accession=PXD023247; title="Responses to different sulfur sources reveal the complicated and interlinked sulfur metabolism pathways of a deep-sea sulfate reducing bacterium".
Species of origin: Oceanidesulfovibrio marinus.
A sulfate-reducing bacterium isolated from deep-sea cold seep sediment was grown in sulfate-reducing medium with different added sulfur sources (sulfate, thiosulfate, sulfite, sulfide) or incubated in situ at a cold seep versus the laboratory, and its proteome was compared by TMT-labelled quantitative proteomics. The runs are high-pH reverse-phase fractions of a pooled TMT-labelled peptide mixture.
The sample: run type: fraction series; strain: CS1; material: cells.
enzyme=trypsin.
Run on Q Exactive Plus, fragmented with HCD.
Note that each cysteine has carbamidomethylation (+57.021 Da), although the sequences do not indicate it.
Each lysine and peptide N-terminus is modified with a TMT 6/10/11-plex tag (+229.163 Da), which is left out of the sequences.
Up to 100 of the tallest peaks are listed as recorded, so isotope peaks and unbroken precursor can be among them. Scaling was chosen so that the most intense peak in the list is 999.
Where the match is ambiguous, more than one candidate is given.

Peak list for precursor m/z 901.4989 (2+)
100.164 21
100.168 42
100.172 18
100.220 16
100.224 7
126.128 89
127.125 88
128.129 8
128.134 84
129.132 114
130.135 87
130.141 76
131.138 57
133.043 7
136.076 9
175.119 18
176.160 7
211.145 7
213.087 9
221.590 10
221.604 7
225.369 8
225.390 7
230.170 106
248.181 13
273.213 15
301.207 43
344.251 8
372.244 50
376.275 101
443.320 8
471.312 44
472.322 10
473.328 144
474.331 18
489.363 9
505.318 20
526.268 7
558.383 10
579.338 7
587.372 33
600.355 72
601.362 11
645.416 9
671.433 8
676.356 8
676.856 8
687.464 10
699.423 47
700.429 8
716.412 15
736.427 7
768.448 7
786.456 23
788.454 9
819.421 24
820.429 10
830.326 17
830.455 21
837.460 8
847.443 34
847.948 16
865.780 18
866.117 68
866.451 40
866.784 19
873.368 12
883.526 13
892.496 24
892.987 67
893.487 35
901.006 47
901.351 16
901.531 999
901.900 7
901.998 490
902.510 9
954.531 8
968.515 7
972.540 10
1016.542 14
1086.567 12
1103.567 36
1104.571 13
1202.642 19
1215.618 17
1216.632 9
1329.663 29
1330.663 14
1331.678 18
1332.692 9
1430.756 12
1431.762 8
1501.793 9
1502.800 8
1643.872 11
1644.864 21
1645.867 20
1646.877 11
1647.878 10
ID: AAVEVSWNENPK, 0.99
Chemical formula: C75[13C]8H130N18[15N]2O24
Precursor error: +3.1 ppm
Share of listed intensity explained: 44%
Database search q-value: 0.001
Protein's organism: Oceanidesulfovibrio marinus
Order not fixed by the main ion series: none
Fragment assignments: reporter ion = 126.13, reporter ion = 127.13, reporter ion = 128.13, reporter ion = 128.13, reporter ion = 129.13, reporter ion = 130.14, reporter ion = 130.14, reporter ion = 131.14, whole tag = 230.17, a1 = 273.21, b1 = 301.21, a2 = 344.25, b2 = 372.24, y1 = 376.28, a3 = 443.32, b3 = 471.31, y2 = 473.33, y2 13C = 474.33, y3 = 587.37, b4 = 600.36, b4 13C = 601.36, a5 = 671.43, b5 = 699.42, b5 13C = 700.43, y4 = 716.41, b6-H2O = 768.45, b6 = 786.46, y5 = 830.46, prec-H2O 2+ = 892.50, prec-NH3 2+ = 892.99, prec-NH3 2+ 13C = 893.49, b7-H2O = 954.53, b7 = 972.54, y6 = 1016.54, b8 = 1086.57, y7 = 1103.57, y7 13C = 1104.57, y8 = 1202.64, b9 = 1215.62, b9 13C = 1216.63, b10 = 1329.66, b10 13C = 1330.66, y9 = 1331.68, y9 13C = 1332.69, y10 = 1430.76, y10 13C = 1431.76, y11 = 1501.79, y11 13C = 1502.80